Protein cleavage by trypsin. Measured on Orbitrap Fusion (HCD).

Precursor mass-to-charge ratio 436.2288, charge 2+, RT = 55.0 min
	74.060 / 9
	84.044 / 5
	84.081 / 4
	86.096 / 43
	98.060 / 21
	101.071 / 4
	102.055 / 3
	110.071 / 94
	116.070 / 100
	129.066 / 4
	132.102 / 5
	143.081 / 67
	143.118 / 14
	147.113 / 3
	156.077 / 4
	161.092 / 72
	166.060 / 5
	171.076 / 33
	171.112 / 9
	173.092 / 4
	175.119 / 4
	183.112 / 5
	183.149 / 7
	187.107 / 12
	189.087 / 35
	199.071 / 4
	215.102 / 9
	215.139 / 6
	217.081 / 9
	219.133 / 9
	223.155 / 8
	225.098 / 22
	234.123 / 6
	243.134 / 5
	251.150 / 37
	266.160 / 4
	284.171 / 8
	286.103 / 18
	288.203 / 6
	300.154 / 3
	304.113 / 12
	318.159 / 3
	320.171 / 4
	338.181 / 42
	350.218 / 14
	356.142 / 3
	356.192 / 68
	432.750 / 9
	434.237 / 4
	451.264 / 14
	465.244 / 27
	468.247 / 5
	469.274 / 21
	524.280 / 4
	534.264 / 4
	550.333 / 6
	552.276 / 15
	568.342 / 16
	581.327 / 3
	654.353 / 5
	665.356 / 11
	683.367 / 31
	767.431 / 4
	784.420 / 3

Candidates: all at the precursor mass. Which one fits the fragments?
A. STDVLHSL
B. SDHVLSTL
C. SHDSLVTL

STDVLHSL, listed as A.

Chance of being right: 0.99
Identified fragments:
132.102 y1
219.133 y2
356.192 y3
469.274 y4
568.342 y5
683.367 y6
784.420 y7
189.087 b2
304.113 b3
338.181 y3-H2O
451.264 y4-H2O
550.333 y5-H2O
665.356 y6-H2O
171.076 b2-H2O
286.103 b3-H2O
318.159 b6-H2O²⁺
161.092 a2
187.107 int(DV-CO)
199.071 int(TD-H2O)
215.102 int(DV)
217.081 int(TD)
223.155 int(LH-CO)
225.098 int(HS)
251.150 int(LH)
350.218 int(VLH)
465.244 int(DVLH)
74.060 imm. T
86.096 imm. L/I
110.071 imm. H